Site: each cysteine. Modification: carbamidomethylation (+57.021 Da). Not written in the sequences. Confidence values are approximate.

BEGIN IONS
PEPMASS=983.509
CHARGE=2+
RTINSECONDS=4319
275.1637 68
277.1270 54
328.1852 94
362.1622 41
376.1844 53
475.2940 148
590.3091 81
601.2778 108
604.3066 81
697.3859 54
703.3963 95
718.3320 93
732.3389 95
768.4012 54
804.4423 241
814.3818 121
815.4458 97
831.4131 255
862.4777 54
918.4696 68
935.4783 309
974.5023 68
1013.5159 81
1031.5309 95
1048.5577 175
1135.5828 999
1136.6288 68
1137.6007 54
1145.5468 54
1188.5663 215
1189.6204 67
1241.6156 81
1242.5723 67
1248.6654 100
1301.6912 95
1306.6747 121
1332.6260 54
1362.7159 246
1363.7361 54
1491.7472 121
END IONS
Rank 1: LDVFENISLMTLDSLQK - 0.99
Mods: none; Theoretical neutral mass: 1965.0129 Da; Explained intensity: 72%; Observed mass: 1965.003 Da; Order not shown by the fragments: L1-V3, F4-E5, S14-L15, Q16-K17
Peaks accounted for: 275.1637 (y2), 475.2940 (y4), 590.3091 (y5), 703.3963 (y6), 804.4423 (y7), 935.4783 (y8), 1048.5577 (y9), 1135.5828 (y10), 1248.6654 (y11), 1362.7159 (y12), 328.1852 (b3), 604.3066 (b5), 718.3320 (b6), 831.4131 (b7), 918.4696 (b8), 1031.5309 (b9), 1491.7472 (b13), 814.3818 (b7-NH3), 1013.5159 (b9-H2O), 1145.5468 (b10-NH3), 974.5023 (precursor-H2O²⁺), 376.1844 (VFE internal)

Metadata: Peptides were generated by digestion with trypsin.